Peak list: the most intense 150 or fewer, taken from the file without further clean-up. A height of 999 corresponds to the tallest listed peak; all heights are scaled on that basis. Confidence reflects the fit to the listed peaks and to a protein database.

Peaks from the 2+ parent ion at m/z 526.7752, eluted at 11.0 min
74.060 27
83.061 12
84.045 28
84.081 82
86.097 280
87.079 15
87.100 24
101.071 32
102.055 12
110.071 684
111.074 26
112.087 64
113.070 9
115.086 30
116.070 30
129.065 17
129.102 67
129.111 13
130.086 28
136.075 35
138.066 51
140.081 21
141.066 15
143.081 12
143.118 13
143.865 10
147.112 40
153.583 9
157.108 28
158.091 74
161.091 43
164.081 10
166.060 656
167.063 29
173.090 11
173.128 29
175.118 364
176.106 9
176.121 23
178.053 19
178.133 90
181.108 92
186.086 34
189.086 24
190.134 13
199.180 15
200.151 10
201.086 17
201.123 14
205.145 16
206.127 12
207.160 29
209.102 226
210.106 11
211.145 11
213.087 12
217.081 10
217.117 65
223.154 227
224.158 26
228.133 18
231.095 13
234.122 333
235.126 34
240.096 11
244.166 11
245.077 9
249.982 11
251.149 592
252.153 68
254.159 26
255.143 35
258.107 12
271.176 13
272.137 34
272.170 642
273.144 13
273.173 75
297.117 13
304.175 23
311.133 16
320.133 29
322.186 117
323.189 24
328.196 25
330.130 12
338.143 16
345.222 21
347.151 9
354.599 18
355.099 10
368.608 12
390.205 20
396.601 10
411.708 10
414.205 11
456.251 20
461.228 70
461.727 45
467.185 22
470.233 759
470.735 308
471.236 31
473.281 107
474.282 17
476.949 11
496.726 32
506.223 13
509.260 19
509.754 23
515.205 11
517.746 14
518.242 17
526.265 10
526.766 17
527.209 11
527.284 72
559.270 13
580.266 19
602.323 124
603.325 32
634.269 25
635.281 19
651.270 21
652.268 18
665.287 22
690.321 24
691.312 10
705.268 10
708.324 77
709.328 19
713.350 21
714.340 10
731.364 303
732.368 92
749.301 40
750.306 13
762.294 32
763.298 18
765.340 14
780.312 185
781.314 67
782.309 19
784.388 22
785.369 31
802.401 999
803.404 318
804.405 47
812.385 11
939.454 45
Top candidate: IHAEEQGLR, 99%
Precursor error: -4.9 ppm
Cleavages seen: 7 of 8
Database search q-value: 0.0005
Protein: Nitrogen assimilation regulatory protein NtrX (ntrX, A0A0K2G9K9)
Position in protein: 328-336
Measured neutral mass: 1051.536 Da
Explained peaks:
imm E-H2O: 84.045
imm L/I: 86.097
imm L/I iso1: 87.100
imm Q: 101.071
imm E: 102.055
imm H: 110.071
imm H iso1: 111.074
imm R-NH3: 112.087
imm R: 129.111
y1-H2O: 157.108
y1-NH3: 158.091
int AE-CO: 173.090
y1: 175.118
y1 iso1: 176.121
int HA-CO: 181.108
int QG: 186.086
int AE: 201.086
int HA: 209.102
int HA iso1: 210.106
a2: 223.154
a2 iso1: 224.158
int EQ-H2O: 240.096
b2: 251.149
b2 iso1: 252.153
int EQ: 258.107
y2-NH3: 271.176
b3-H2O: 304.175
int HAE-H2O: 320.133
b3: 322.186
b3 iso1: 323.189
y3-NH3: 328.196
int AEE: 330.130
int HAE: 338.143
y3: 345.222
y4-NH3: 456.251
y8-H2O++: 461.228
y8-H2O++ iso1: 461.727
int HAEE: 467.185
y8++: 470.233
y8++ iso1: 470.735
y8++ iso2: 471.236
y4: 473.281
y4 iso1: 474.282
b5: 580.266
y5: 602.323
y5 iso1: 603.325
b6-H2O: 690.321
b6: 708.324
b6 iso1: 709.328
y6-H2O: 713.350
y6-NH3: 714.340
y6: 731.364
y6 iso1: 732.368
y7-H2O: 784.388
y7-NH3: 785.369
y7: 802.401
y7 iso1: 803.404
y7 iso2: 804.405
y8: 939.454

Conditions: Taxon: Nitrospira moscoviensis. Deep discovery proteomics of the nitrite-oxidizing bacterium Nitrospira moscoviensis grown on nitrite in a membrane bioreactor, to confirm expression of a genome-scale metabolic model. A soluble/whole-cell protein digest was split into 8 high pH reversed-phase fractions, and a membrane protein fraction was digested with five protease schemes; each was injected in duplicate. The sample: run type: fraction series; strain: M-1; genome: NZ_CP011801.1; material: cells; medium: NOB mineral salts medium with nitrite; setting: membrane bioreactor, steady state; extract: soluble protein fraction, high pH reversed-phase fractionated; fraction: high pH fraction 1. Proteins were digested with trypsin. MS instrument: Q Exactive.